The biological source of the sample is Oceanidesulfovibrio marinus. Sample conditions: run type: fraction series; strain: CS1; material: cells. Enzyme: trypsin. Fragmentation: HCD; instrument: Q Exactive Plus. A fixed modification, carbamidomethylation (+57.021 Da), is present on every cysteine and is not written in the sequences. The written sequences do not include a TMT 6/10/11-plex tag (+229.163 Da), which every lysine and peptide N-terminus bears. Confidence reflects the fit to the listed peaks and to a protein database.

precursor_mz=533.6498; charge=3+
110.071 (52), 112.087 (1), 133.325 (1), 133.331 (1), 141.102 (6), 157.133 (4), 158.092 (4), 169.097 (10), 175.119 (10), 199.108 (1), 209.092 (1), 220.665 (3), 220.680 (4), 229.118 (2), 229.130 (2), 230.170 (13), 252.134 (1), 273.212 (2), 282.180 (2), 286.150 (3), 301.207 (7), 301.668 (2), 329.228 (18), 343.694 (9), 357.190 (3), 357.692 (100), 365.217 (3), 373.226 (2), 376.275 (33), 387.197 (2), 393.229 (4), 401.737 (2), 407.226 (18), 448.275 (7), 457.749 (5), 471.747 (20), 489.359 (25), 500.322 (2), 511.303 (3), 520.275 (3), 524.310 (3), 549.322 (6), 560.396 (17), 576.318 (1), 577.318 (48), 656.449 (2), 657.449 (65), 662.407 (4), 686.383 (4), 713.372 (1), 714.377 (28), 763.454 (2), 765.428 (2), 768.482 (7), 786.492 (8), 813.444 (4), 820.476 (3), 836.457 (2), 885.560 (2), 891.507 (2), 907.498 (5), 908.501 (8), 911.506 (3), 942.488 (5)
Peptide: AFEHVEPAIK
Chance of being right: 99%
PTMs: only the fixed ones
Monoisotopic mass: 1597.9234 Da
Precursor mass error: +2.6 ppm
Share of listed intensity explained: 82%
Order not fixed by the main ion series: none
Fragment annotation:
m/z 110.071: immonium H
m/z 141.102: internal PA-CO
m/z 169.097: internal PA
m/z 229.118: internal VE
m/z 230.170: tag ion
m/z 273.212: a1
m/z 282.180: internal PAI
m/z 301.207: b1
m/z 329.228: y4²⁺
m/z 357.692: b4²⁺
m/z 376.275: y1
m/z 407.226: b5²⁺
m/z 448.275: b2
m/z 471.747: b6²⁺
m/z 489.359: y2
m/z 520.275: b7²⁺
m/z 549.322: a3
m/z 560.396: y3
m/z 577.318: b3
m/z 657.449: y4
m/z 686.383: a4
m/z 714.377: b4
m/z 768.482: y5-H2O
m/z 786.492: y5
m/z 813.444: b5
m/z 885.560: y6
m/z 942.488: b6
Likely also present: AFTLTGAR [z=2] - y1 175.119, b4 662.407, b5 763.454, y7 765.428, b6 820.476, b7 891.507